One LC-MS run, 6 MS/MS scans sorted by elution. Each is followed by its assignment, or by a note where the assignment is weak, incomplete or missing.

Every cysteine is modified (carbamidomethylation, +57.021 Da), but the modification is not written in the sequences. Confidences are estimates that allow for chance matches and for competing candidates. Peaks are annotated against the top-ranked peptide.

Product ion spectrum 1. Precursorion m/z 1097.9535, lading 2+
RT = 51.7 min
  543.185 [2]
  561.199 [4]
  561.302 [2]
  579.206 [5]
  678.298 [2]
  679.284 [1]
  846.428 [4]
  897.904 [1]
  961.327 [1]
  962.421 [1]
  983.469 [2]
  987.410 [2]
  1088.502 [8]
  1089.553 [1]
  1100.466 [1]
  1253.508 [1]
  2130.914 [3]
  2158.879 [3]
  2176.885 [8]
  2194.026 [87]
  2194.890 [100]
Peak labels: 561.199: b6-H2O, 579.206: b6, 678.298: y6, 1253.508: b12, 2194.890: precursor
Peptide: EGSM[Oxidation]GTPDTDVFTYSEEGEK
Probability correct: 60%
Close rivals: another sequence or form (40%)

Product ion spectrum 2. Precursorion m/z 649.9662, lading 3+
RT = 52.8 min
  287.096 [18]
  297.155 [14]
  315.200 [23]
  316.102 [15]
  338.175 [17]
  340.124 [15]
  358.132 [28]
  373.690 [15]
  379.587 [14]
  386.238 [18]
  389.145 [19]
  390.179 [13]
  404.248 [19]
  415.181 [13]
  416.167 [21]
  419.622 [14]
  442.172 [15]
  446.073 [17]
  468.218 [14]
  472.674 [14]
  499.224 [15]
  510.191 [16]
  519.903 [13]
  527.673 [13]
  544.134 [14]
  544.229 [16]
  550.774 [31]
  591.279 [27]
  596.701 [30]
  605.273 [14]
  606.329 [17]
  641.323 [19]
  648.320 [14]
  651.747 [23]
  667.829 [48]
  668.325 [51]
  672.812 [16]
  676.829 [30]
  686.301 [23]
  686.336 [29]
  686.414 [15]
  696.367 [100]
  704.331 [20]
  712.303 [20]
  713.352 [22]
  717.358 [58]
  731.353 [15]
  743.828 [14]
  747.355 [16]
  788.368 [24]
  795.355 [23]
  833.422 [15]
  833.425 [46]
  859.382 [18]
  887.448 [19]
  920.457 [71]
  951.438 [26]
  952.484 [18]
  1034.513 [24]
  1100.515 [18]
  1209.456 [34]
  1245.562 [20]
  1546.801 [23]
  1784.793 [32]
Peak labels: 386.238: y3-H2O, 404.248: y3, 648.320: y5, 672.812: y11²⁺, 686.301: b7-NH3, 731.353: y6-CH4SO, 795.355: y6, 887.448: y8-CH4SO, 951.438: y8, 1034.513: y9-CH4SO, 1245.562: y10
Peptide: VDGNAFVM[Oxidation]FGVM[Oxidation]EDEKK
Probability correct: 90%
Elemental formula: C84H130N20O29S2 | Theoretical neutral mass: 1946.8754 Da | Matched intensity: 15%
Looks chimeric with: RDPVIDHSPTFSVLAPAK, 3+, precursor 650.69. Ions: 315.200: y3, 696.367: b6, 833.425: b7, 920.457: b8

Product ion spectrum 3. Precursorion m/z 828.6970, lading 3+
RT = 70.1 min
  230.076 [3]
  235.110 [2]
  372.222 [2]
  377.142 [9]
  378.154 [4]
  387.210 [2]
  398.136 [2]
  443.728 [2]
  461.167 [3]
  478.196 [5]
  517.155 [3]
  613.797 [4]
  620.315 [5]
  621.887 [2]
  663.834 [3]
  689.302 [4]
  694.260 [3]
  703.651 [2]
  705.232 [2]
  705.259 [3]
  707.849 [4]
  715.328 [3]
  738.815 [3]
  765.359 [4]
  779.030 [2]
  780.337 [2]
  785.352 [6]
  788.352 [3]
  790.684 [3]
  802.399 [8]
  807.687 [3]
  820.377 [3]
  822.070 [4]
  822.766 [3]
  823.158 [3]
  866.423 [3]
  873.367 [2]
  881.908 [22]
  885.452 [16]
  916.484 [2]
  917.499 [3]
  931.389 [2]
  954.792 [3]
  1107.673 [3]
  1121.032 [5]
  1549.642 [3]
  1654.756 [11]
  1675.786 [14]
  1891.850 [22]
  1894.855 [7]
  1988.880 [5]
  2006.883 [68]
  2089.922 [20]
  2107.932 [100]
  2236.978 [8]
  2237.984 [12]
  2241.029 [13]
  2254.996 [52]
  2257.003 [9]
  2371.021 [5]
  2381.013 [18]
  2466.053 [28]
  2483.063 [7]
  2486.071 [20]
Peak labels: 230.076: b2, 377.142: b3, 461.167: b4-NH3, 478.196: b4, 620.315: y9²⁺, 663.834: y10²⁺, 705.232: b6-NH3, 790.684: y19³⁺, 881.908: y14²⁺, 916.484: y7, 1675.786: y13, 1891.850: y15, 1988.880: y16-H2O, 2006.883: y16, 2089.922: y17-H2O, 2107.932: y17, 2236.978: y18-H2O, 2237.984: y18-NH3, 2254.996: y18
Peptide: NDFTDESFDSSWHYLNHIEK
Probability correct: 90%
Elemental formula: C111H150N28O38 | Theoretical neutral mass: 2483.0666 Da | Matched intensity: 59%

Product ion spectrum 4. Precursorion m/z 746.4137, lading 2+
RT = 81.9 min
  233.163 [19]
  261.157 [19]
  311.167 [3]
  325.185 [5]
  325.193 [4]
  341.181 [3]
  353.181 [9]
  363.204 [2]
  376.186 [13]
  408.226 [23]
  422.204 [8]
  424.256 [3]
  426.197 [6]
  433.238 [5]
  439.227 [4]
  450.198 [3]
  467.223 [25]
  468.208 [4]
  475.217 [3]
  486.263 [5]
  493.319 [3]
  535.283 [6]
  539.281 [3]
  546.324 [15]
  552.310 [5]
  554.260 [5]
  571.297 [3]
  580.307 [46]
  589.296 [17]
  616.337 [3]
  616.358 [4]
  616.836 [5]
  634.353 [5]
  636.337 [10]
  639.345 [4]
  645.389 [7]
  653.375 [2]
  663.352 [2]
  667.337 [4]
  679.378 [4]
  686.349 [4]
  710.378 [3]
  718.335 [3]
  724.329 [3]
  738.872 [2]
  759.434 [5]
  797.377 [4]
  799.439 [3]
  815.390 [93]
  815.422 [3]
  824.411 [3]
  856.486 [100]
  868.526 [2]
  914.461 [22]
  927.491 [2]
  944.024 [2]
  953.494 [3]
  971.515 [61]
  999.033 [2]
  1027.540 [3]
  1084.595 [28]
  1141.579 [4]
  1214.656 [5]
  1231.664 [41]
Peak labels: 233.163: a2, 261.157: b2, 376.186: FID internal, 408.226: b3, 424.256: PNVL internal, 426.197: DPNV internal, 433.238: y4, 486.263: y9²⁺, 546.324: y5, 552.310: PNVLQ internal, 616.337: y11²⁺, 616.836: y11²⁺ M+1, 636.337: b5, 639.345: PNVLQS internal, 645.389: y6, 759.434: y7, 856.486: y8, 953.494: y9-H2O, 971.515: y9, 1084.595: y10, 1231.664: y11
Peptide: FIFIDPNVLQSAK
Probability correct: 99%
Elemental formula: C71H110N16O19 | Theoretical neutral mass: 1490.8133 Da | Matched intensity: 53% | Source protein: Alpha-2-macroglobulin-like protein 1 (A0A8C2I1S8)

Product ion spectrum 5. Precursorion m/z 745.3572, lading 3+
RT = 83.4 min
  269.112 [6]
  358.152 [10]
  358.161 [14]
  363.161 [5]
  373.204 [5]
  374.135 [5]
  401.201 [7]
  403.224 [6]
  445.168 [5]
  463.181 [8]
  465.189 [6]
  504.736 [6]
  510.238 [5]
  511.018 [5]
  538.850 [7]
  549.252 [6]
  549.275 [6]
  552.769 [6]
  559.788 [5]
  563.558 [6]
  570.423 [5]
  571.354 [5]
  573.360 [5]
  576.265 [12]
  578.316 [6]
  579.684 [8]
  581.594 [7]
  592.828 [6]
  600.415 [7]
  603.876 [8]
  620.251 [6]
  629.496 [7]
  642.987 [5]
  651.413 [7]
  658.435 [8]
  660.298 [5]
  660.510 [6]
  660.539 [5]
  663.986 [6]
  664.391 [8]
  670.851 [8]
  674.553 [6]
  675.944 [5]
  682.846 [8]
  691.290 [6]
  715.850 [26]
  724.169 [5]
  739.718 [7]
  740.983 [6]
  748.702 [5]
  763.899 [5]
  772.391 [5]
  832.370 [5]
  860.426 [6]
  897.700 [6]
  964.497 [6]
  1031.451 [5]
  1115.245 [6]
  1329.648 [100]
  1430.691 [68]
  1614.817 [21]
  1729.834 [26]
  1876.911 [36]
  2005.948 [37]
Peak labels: 358.161: b3, 401.201: DAIT internal, 463.181: EFDA internal, 620.251: b5, 691.290: b6, 715.850: y12²⁺, 772.391: y13²⁺, 860.426: y7, 1329.648: y11, 1430.691: y12, 1614.817: y14, 1729.834: y15, 1876.911: y16, 2005.948: y17
Peptide: DIEFDAITPDEKGNTFFFK
Probability correct: 90%
Elemental formula: C104H148N22O33 | Theoretical neutral mass: 2233.0579 Da | Matched intensity: 54%

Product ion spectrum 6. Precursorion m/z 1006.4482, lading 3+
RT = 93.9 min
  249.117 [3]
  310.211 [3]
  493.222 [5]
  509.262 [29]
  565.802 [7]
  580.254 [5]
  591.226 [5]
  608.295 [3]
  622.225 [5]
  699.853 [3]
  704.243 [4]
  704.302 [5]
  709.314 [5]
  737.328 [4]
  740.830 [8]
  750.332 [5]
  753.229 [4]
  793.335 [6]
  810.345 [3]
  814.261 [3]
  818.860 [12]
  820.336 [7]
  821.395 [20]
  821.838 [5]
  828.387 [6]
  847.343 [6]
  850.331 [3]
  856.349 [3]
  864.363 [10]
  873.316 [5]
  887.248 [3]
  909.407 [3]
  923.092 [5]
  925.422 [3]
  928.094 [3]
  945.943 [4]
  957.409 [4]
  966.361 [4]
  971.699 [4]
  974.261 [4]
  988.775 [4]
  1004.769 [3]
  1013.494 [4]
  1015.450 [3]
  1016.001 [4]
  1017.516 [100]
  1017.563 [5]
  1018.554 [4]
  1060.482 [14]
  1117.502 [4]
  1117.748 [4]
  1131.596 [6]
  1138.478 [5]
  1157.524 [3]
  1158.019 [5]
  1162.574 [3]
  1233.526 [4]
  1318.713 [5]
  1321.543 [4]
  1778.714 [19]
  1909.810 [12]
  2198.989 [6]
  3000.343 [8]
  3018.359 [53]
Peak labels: 310.211: IPV internal, 493.222: y3, 509.262: y8²⁺, 565.802: y9²⁺, 580.254: y4, 591.226: b5, 704.302: b6, 821.395: y6, 1017.516: y8, 1060.482: b9, 1117.502: b10, 1157.524: y19²⁺, 1158.019: y19²⁺ M+1, 2198.989: y18
Peptide: MTPTCLDQIGDFTCSCIPVLQSWCK
Probability correct: 90%
Elemental formula: C128H201N33O41S5 | Theoretical neutral mass: 3016.3261 Da | Matched intensity: 41%

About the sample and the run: Protease for the digest: trypsin. MS used: timsTOF Pro.